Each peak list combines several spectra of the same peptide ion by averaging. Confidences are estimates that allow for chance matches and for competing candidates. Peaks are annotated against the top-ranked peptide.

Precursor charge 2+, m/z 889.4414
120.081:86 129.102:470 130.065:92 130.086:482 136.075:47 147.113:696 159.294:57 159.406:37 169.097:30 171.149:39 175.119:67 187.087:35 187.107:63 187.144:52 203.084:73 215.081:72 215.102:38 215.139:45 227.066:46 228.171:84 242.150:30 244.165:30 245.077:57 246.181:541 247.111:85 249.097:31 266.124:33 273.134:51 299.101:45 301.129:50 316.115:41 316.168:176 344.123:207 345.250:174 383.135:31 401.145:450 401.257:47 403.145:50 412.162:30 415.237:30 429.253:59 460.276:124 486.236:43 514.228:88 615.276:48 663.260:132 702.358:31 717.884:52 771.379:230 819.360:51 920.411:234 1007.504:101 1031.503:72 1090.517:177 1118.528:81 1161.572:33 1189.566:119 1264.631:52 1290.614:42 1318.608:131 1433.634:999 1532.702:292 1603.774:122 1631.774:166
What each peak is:
129.102: y1-H2O
130.086: y1-NH3
136.075: imm Y
147.113: y1
187.087: a1
187.107: internal DV-CO
187.144: internal IT-CO
215.081: b1
215.102: internal DV
215.139: internal IT
227.066: internal ED-H2O
228.171: y2-H2O
245.077: internal ED
246.181: y2
316.115: internal AED
344.123: b2
345.250: y3
383.135: b3-H2O
401.145: b3
403.145: internal SAED
460.276: y4
486.236: a4
514.228: b4
615.276: b5
663.260: internal PYSAED
717.884: y13²⁺
771.379: b6
1007.504: y9
1031.503: b8
1090.517: a9
1118.528: b9
1161.572: a10
1189.566: b10
1290.614: a11
1318.608: b11
1433.634: b12
1532.702: b13
1603.774: a14
1631.774: b14
Sequence: [+27.9949]-WEGITRPYSAEDVVK
Estimated probability: 0.99
Elemental formula: C80H120N20O26
Calculated mass: 1776.8683 Da
Explained intensity: 81%
Protein match: Isocitrate lyase (aceA, P0A9G6)
Protein positions: 20-34
Residues whose order the peaks leave open: P7-Y8

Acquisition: Sample species: Escherichia coli. Fragmentation by HCD.